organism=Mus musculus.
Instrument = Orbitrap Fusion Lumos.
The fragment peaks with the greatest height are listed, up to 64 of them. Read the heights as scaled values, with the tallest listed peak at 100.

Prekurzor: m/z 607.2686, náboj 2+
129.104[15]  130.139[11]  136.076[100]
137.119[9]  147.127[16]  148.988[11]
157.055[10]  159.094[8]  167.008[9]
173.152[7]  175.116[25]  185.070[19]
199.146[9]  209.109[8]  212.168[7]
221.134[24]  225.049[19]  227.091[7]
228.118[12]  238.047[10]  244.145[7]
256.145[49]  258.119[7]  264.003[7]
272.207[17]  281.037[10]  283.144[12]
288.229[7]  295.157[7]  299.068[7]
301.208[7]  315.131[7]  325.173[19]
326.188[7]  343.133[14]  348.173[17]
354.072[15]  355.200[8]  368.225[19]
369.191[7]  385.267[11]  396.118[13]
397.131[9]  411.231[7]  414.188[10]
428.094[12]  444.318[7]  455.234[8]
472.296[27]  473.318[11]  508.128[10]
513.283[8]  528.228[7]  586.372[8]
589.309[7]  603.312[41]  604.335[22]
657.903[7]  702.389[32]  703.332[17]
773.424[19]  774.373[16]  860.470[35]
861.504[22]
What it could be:
1. S[Phospho]DASAVMSPLR (0.98)
Molecular formula: C46H81N14O20PS; Calculated monoisotopic mass: 1212.5210 Da; Intensity explained: 25%; From protein: DENN domain-containing protein 5A (Dennd5a, Q6PAL8); Species: Mus musculus; Observed mass: 1212.523 Da
Fragment annotation:
mz,ion
175.116,y1
385.267,y3
472.296,y4
603.312,y5
702.389,y6
773.424,y7
860.470,y8
354.072,b3
368.225,y3-NH3
343.133,b4-H3PO4